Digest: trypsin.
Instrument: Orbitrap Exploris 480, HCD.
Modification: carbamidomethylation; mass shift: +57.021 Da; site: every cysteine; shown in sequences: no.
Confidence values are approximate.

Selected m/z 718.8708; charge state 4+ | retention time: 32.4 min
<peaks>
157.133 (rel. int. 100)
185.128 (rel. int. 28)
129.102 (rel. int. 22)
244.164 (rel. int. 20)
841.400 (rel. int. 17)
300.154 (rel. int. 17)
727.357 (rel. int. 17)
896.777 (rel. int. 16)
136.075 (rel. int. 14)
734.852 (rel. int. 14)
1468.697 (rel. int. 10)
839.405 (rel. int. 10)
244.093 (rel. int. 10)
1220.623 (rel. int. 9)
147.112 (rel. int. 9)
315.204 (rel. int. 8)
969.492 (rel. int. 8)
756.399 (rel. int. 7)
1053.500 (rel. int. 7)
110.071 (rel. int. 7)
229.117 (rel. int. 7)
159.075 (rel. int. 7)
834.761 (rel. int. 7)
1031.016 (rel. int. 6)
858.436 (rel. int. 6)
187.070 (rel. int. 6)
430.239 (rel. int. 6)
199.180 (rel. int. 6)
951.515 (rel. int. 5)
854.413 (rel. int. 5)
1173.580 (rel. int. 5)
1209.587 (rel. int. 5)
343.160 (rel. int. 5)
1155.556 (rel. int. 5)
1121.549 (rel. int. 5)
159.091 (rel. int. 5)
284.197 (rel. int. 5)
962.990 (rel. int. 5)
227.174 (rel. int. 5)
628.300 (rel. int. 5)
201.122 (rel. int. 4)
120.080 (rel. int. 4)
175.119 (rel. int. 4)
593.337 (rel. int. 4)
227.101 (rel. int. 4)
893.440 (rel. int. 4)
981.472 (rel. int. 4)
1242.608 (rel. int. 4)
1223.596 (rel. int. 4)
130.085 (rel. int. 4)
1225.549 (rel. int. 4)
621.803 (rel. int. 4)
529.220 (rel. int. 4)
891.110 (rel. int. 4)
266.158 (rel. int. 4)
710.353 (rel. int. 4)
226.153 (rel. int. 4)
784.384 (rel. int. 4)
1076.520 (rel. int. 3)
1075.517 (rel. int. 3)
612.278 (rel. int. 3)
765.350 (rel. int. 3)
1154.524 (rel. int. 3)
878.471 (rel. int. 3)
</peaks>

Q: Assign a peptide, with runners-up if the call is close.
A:
  AIDAGVDAVHKVEVPESWKNPEADAPK (firm)

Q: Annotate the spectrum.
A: 110.07: imm(H); 129.10: y1-H2O; 130.09: y1-NH3; 147.11: y1; 157.13: a2; 159.08: internal DA-CO; 159.09: imm(W); 185.13: b2; 187.07: internal DA; 201.12: internal ID-CO; 226.15: y2-H2O; 227.10: internal PE; 229.12: internal ID; 244.09: internal DAG; 244.16: y2; 266.16: internal HK; 300.15: b3; 315.20: y3; 343.16: internal DAGV; 621.80: y11²⁺; 727.36: y7; 734.85: y13²⁺; 784.38: y14²⁺; 834.76: y23³⁺; 841.40: y8; 858.44: y24³⁺; 896.78: y25³⁺; 969.49: y9; 1031.02: y18²⁺; 1173.58: y21²⁺; 1242.61: y11; 1468.70: y13

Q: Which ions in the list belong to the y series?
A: y1, y2, y3, y7, y8, y9, y11, y13, y14, y18, y21, y23, y24 and y25.

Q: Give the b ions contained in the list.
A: b2 and b3.

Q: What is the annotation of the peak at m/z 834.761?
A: The ion at m/z 834.761 is y23³⁺, corresponding to the last 23 residues (GVDAVHKVEVPESWKNPEADAPK), charge 3+.